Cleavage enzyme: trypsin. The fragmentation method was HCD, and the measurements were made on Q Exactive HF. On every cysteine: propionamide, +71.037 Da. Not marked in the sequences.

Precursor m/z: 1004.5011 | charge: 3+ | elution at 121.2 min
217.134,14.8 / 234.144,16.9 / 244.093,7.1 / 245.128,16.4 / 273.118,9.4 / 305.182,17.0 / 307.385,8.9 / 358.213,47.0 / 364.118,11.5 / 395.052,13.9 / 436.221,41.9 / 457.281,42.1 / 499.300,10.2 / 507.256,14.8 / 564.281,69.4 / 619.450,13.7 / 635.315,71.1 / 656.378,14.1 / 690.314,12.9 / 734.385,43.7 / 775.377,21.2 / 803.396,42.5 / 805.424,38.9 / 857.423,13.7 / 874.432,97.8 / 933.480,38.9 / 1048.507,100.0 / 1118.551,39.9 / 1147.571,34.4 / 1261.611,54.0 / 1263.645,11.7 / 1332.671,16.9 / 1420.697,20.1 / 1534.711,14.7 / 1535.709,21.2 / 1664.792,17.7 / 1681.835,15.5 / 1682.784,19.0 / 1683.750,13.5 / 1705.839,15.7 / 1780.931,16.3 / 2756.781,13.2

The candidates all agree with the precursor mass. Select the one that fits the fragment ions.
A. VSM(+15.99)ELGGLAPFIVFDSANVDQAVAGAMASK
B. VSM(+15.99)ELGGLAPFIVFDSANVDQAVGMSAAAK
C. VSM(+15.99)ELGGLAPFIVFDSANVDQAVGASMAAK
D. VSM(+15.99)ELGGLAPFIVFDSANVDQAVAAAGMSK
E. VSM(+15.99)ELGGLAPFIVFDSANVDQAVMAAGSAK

A, i.e. VSM(+15.99)ELGGLAPFIVFDSANVDQAVAGAMASK. A count of matched b and y ions gives 17 for A, 13 for B, 14 for C, 15 for D and 14 for E.

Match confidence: high
Fragment matches:
| m/z | ion |
|---|---|
| 234.144 | y2 |
| 244.093 | int(DQ) |
| 245.128 | y5-H2O²⁺ |
| 273.118 | int(SAN) |
| 305.182 | y3 |
| 358.213 | int(PFI) |
| 364.118 | int(SM(+15.99)E) |
| 436.221 | y4 |
| 457.281 | int(PFIV) |
| 507.256 | y5 |
| 564.281 | y6 |
| 635.315 | y7 |
| 690.314 | b7 |
| 734.385 | y8 |
| 803.396 | b8 |
| 805.424 | y9 |
| 874.432 | b9 |
| 933.480 | y10 |
| 1048.507 | y11 |
| 1118.551 | b11 |
| 1147.571 | y12 |
| 1261.611 | y13 |
| 1534.711 | y16 |
| 1535.709 | y16 13C |